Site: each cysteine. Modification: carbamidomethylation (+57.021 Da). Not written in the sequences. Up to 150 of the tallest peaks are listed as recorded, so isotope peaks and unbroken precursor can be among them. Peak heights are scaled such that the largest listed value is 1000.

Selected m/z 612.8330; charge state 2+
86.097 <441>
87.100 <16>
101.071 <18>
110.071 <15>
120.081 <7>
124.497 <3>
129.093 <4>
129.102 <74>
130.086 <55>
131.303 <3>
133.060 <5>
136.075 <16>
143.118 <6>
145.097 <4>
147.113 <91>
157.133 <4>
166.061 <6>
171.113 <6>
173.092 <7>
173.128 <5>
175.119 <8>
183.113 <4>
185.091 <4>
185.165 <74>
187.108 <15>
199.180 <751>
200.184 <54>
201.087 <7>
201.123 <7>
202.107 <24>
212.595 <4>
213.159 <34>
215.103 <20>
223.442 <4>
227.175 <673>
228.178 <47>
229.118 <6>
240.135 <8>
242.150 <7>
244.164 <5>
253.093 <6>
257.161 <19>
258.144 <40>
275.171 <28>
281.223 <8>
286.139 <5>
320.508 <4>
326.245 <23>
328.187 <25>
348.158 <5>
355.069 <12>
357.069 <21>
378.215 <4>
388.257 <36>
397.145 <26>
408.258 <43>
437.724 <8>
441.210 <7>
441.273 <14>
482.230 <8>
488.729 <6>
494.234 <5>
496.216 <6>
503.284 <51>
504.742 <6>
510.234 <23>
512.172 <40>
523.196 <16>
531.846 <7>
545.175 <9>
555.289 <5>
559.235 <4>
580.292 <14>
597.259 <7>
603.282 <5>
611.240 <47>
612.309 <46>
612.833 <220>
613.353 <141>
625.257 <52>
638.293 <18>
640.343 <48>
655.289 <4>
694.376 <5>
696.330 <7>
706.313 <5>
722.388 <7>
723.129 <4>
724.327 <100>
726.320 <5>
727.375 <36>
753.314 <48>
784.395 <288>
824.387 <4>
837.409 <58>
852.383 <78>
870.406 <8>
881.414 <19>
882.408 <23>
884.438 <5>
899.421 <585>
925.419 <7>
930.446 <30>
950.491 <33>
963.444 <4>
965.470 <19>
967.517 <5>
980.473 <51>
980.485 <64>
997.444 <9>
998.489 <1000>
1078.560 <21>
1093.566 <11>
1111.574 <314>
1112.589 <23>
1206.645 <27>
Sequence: ILVDGSHDIQK
Conf.: secure, 99%
Other candidates: nothing close
Modifications: none
Molecular formula: C53H89N15O18
Error: +0.4 ppm
Bond coverage: 10 of 10
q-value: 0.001
Observed mass: 1223.651 Da
Residues the ladder does not order: none
Explained peaks: 86.10 = immonium L/I | 87.10 = immonium L/I iso1 | 101.07 = immonium Q | 110.07 = immonium H | 129.10 = y1-H2O | 130.09 = y1-NH3 | 147.11 = y1 | 185.17 = int. LV-CO | 187.11 = int. VD-CO | 199.18 = a2 | 200.18 = a2 iso1 | 201.12 = int. DI-CO | 213.16 = int. LV | 215.10 = int. VD | 227.18 = b2 | 228.18 = b2 iso1 | 229.12 = int. DI | 242.15 = int. IQ | 253.09 = int. HD | 257.16 = y2-H2O | 258.14 = y2-NH3 | 275.17 = y2 | 326.25 = b3 | 328.19 = int. LVD | 388.26 = y3 | 397.15 = int. DGSH | 441.21 = y8-H2O 2+ | 441.27 = b4 | 494.23 = int. HDIQ | 503.28 = y4 | 612.83 = precursor 2+ | 640.34 = y5 | 722.39 = b7 | 727.38 = y6 | 784.40 = y7 | 837.41 = b8 | 881.41 = y8-H2O | 899.42 = y8 | 950.49 = b9 | 980.49 = y9-H2O | 998.49 = y9 | 1078.56 = b10 | 1093.57 = y10-H2O | 1111.57 = y10

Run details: Material from Arabidopsis thaliana was analysed. Recorded for this sample: strain: Col-0; material: root; treatment: biotin 150 µM, 1 h; extract: streptavidin pull-down of biotinylated proteins. The protein sample was treated with trypsin for digestion. The peptides were measured on Q Exactive HF. Processing: isotope clusters collapsed and converted to charge 1; other peaks left as measured.